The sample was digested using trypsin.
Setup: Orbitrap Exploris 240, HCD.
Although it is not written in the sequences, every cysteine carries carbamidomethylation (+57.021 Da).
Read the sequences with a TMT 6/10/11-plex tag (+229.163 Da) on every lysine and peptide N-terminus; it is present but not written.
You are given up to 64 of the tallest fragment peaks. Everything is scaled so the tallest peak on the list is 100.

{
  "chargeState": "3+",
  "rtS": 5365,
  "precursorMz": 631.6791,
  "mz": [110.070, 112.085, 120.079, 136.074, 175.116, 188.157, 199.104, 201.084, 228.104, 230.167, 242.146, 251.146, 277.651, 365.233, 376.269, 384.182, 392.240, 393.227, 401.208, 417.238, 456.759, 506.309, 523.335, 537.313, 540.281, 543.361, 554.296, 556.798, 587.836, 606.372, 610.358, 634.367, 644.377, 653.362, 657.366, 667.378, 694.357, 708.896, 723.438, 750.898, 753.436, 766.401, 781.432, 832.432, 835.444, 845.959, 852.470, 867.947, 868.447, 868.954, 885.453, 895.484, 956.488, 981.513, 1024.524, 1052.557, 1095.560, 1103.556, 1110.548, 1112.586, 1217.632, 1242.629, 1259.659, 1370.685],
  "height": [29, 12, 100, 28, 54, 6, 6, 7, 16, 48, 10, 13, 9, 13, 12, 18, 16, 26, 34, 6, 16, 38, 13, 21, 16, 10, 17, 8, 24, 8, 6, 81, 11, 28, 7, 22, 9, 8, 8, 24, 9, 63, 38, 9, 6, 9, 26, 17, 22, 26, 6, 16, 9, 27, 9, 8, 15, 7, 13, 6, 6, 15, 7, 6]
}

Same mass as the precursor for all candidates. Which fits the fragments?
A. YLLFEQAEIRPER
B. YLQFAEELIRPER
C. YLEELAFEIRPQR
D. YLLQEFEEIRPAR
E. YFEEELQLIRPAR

Answer: B
b and y ions matched: 6 for A, 16 for B, 5 for C, 5 for D and 3 for E.

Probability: 99%
Peak annotations: imm(R-NH3) = 112.085, imm(F) = 120.079, imm(Y) = 136.074, y1 = 175.116, internal AE = 201.084, cleaved tag = 230.167, internal LQ = 242.146, a1 = 365.233, y3-NH3 = 384.182, y6(2+) = 392.240, b1 = 393.227, y3 = 401.208, y7(2+) = 456.759, b2 = 506.309, y4-NH3 = 540.281, y9(2+) = 556.798, a3 = 606.372, b3 = 634.367, y5-NH3 = 653.362, y11(2+) = 694.357, y12(2+) = 750.898, a4 = 753.436, b4 = 781.432, b5-NH3 = 835.444, b5 = 852.470, y7-NH3 = 895.484, b6 = 981.513, y8-NH3 = 1024.524, y9-NH3 = 1095.560, b7 = 1110.548, y9 = 1112.586, y10-NH3 = 1242.629, y10 = 1259.659, y11-NH3 = 1370.685